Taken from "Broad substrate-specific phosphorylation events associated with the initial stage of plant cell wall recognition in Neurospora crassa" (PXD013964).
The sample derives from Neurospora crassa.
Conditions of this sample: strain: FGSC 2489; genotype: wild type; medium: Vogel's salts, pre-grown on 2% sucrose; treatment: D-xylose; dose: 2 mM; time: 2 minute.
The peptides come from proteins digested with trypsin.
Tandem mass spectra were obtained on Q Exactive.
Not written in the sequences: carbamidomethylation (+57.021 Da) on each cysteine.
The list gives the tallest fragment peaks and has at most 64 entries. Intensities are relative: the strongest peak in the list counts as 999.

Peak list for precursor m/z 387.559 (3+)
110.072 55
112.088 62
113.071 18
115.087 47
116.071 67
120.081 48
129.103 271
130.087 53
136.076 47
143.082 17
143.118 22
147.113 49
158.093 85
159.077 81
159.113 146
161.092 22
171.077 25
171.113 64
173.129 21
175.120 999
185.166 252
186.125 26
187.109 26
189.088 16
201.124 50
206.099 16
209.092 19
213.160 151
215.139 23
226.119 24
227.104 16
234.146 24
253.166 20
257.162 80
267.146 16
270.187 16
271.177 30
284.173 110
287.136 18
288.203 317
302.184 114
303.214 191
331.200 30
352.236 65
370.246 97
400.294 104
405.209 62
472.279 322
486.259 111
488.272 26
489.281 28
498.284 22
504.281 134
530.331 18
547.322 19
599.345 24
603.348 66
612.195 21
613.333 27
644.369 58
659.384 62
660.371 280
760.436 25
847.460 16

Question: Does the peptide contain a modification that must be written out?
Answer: The answer is no.

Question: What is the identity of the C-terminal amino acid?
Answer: R, that is, arginine.

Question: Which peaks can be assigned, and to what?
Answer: 175.120 -> y1+ +R, 303.214 -> y2+ +K, 489.281 -> y4+ +AD, 659.384 -> y6+ +GL, 760.436 -> y7+ +T, 847.460 -> y8+ +S, 213.160 -> b2+ +VL, 158.093 -> y1-NH3+, 185.166 -> a2+, 112.088 -> R-NH3 immonium

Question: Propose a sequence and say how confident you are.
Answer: VLTSTGLADKR, probability 0.99